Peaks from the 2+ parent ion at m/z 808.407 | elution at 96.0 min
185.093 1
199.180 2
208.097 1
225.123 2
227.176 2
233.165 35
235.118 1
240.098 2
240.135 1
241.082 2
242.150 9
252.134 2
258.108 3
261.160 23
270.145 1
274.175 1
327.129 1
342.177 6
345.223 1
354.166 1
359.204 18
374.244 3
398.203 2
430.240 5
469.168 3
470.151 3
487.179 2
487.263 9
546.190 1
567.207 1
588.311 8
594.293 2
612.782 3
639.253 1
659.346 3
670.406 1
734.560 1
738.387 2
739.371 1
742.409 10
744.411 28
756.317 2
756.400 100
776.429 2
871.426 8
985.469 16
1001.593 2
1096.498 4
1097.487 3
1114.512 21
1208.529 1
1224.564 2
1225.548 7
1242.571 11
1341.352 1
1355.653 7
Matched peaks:
185.093,internal-PS
199.180,internal-LL-CO
227.176,internal-LL
233.165,a2
240.098,internal-QE-H2O
242.150,internal-LQ
252.134,internal-PAT-H2O
258.108,internal-QE
261.160,b2
270.145,internal-PAT
327.129,internal-NDP
342.177,y3-NH3
359.204,y3
374.244,b3
398.203,internal-PATGA
430.240,y4
487.179,internal-QEND
487.263,y5
588.311,y6
612.782,y12-H2O^2+
659.346,y7
738.387,y8-H2O
739.371,y8-NH3
756.400,y8
871.426,y9
985.469,y10
1096.498,y11-H2O
1097.487,y11-NH3
1114.512,y11
1224.564,y12-H2O
1225.548,y12-NH3
1242.571,y12
1355.653,y13
Candidate sequences: {"FLLQENDPATGAPSR": 0.99}
Calculated monoisotopic mass: 1614.8002 Da
Share of listed intensity explained: 82%
Backbone bonds with an ion: 11 of 14
Protein: Transcriptional regulator MraZ (mraZ, Q8KGC5)
Position in protein: 28-42

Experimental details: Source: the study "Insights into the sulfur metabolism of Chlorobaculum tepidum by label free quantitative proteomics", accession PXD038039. The specimen is from Chlorobaculum tepidum TLS. enzyme=trypsin. Peptides were fragmented with HCD.